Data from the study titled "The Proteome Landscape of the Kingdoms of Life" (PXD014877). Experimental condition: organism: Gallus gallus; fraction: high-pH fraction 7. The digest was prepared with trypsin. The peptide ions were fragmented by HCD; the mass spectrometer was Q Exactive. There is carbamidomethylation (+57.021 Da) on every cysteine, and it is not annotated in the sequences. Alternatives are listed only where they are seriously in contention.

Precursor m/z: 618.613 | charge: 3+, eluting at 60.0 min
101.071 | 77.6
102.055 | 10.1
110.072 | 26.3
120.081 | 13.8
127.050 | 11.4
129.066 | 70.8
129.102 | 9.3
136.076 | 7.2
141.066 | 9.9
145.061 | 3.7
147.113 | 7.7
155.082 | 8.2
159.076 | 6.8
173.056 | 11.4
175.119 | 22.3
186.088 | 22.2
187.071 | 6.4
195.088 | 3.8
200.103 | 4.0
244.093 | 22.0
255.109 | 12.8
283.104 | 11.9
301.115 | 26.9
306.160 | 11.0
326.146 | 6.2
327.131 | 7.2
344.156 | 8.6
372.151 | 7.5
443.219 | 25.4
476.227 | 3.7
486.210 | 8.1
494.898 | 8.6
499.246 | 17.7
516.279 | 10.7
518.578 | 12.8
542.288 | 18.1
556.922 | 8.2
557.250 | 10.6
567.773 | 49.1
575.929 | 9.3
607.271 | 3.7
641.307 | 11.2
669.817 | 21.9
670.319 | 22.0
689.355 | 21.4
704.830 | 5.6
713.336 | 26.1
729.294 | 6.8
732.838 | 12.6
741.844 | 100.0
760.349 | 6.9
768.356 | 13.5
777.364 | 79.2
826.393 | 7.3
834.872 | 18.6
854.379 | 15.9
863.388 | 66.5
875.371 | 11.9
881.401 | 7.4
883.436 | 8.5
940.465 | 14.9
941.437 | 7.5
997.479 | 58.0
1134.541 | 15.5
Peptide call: GAGDAGSGFHGGGHFVHMR
Chance of being right: 0.99
Modified residues: none
Calculated mass: 1852.8176 Da
Measured neutral mass: 1852.817 Da
Termini: one end was not made by the enzyme
Order not shown by the fragments: G1-A2, G13-H14
Assignments: 101.071 -> a2 | 110.072 -> immonium H | 120.081 -> immonium F | 127.050 -> internal-GS-H2O | 129.066 -> b2 | 145.061 -> internal-GS | 159.076 -> internal-DA-CO | 173.056 -> internal-GD | 175.119 -> y1 | 186.088 -> b3 | 187.071 -> internal-DA | 195.088 -> internal-HG | 244.093 -> internal-AGD | 283.104 -> b4-H2O | 301.115 -> b4 | 306.160 -> y2 | 344.156 -> a5 | 372.151 -> b5 | 443.219 -> y3 | 499.246 -> y9++ | 542.288 -> y4 | 556.922 -> y16+++ | 567.773 -> y10++ | 575.929 -> y17+++ | 641.307 -> y11++ | 669.817 -> y12++ | 670.319 -> y12++ iso1 | 689.355 -> y5 | 713.336 -> y13++ | 732.838 -> y14-H2O++ | 741.844 -> y14++ | 768.356 -> y15-H2O++ | 777.364 -> y15++ | 834.872 -> y16++ | 854.379 -> y17-H2O++ | 863.388 -> y17++ | 883.436 -> y7 | 940.465 -> y8 | 997.479 -> y9 | 1134.541 -> y10